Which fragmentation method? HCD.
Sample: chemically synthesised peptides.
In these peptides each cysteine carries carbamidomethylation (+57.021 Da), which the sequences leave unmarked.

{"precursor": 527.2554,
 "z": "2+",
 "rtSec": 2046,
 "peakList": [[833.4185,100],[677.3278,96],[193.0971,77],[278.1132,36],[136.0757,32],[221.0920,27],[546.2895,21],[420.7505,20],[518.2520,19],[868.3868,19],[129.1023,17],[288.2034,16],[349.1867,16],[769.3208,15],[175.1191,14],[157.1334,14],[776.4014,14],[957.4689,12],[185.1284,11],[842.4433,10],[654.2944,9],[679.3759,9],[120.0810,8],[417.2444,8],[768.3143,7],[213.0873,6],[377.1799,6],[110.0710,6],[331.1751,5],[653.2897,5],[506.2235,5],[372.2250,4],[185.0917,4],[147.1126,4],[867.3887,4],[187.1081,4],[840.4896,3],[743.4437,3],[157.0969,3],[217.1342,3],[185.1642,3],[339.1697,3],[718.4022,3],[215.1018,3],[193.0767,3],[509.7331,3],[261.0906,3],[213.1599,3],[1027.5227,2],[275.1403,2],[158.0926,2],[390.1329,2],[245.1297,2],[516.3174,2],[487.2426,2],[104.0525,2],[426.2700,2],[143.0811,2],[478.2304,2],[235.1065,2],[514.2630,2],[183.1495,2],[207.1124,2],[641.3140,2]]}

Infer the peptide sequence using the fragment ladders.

Since the precursor at m/z 527.2554 has charge 2+, its neutral mass is 1052.496 Da.

y series, read from the C-terminus, beginning at water plus a proton (19.018):
y1 175.1191: +156.1013 = R
y2 288.2034: +113.0843 = L/I
y3 417.2444: +129.0410 = E
y4 546.2895: +129.0451 = E
y5 677.3278: +131.0383 = M
y6 776.4014: +99.0736 = V
y7 833.4185: +57.0171 = G
Beyond the last y ion, up to the whole peptide (MH+): 220.09 = a gap that could be G + Y

The b series is read from the N-terminus and starts from a proton (1.007):
b2 221.0920: +220.0847 = a gap that could be G + Y
b3 278.1132: +57.0212 = G
b4 377.1799: +99.0667 = V

What the steps support is (220.0847 Da)GVMEELR; they leave the rest open. Read L as L or I.

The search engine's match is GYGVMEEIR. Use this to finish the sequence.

GY weighs 220.085, for the gap of 220.0847.
Peptide mass: 1052.496 Da (calculated).

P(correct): 0.99
Fragment ions: {"104.05": "imm. M", "129.10": "GV-28 internal", "136.08": "imm. Y", "157.10": "GV internal", "158.09": "y1-17", "175.12": "y1", "193.10": "a2", "221.09": "b2", "261.09": "ME internal", "278.11": "b3", "288.20": "y2", "339.17": "y5(2+)", "349.19": "a4", "377.18": "b4", "390.13": "MEE internal", "417.24": "y3", "518.25": "parent-18(2+)", "546.29": "y4", "677.33": "y5", "776.40": "y6", "833.42": "y7"}